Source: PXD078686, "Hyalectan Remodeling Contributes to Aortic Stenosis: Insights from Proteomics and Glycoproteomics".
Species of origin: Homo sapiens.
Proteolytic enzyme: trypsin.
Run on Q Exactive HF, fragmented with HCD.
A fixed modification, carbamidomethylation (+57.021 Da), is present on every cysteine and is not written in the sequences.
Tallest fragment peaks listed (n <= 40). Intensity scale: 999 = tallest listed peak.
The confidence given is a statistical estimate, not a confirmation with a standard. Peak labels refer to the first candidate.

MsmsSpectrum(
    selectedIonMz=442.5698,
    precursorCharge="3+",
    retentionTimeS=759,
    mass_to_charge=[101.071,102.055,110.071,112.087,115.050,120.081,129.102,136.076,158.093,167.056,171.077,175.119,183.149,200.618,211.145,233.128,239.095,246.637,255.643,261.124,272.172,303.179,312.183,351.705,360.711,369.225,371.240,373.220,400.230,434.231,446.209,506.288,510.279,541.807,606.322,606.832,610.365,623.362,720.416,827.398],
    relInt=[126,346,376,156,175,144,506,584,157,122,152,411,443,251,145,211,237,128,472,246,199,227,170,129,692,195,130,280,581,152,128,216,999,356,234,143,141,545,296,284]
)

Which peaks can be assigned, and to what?
101.071 immonium Q; 102.055 immonium E; 112.087 immonium R-NH3; 115.050 b2+; 158.093 y1-NH3+; 175.119 y1+; 200.618 y4++; 303.179 y3+; 400.230 y4+; 506.288 y9++; 541.807 y10++; 606.322 y11++; 827.398 b8+

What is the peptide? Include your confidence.
GGEAQRVEVPAGR (99%)
Probably co-isolated: YPIHTPR [z=2] - 261.124 b2+; 272.172 y2+; 373.220 y3+; 510.279 y4+; 623.362 y5+; 720.416 y6+